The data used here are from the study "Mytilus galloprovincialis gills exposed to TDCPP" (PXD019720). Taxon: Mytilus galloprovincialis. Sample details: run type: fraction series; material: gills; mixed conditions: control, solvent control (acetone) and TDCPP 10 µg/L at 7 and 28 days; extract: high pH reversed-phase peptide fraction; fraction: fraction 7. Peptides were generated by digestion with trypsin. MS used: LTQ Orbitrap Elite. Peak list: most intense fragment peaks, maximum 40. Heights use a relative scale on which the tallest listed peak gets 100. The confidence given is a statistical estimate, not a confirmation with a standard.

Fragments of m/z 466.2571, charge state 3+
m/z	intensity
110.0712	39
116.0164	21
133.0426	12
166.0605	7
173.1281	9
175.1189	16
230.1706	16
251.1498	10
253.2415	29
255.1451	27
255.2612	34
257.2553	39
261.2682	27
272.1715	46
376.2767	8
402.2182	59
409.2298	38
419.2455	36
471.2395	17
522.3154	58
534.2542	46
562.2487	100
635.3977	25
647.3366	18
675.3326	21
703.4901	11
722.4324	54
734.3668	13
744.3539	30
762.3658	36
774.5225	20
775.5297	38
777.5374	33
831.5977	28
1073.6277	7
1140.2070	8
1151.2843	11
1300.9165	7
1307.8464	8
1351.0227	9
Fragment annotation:
562.2487 → b_3
402.2182 → b_2
522.3154 → y_4
722.4324 → y_6
534.2542 → a_3
272.1715 → y_2
110.0712 → immonium H
409.2298 → y_3
762.3658 → b_5
744.3539 → b_5-18
255.1451 → y_2-17
635.3977 → y_5
675.3326 → b_4
647.3366 → a_4
230.1706 → whole tag
175.1189 → y_1
734.3668 → a_5
133.0426 → immonium C(cam)
251.1498 → IH internal
Leading candidate: (tmt)-GDC(cam)ISIIHPR
Assignment confidence: high
PTMs: a TMT 6/10/11-plex tag on the N-terminus and carbamidomethylation on C3; Monoisotopic mass: 1395.7496 Da; Precursor mass error: -0.1 ppm; Explained intensity: 62%; Backbone bonds with an ion: 8 of 9; Order not fixed by the main ion series: G1-D2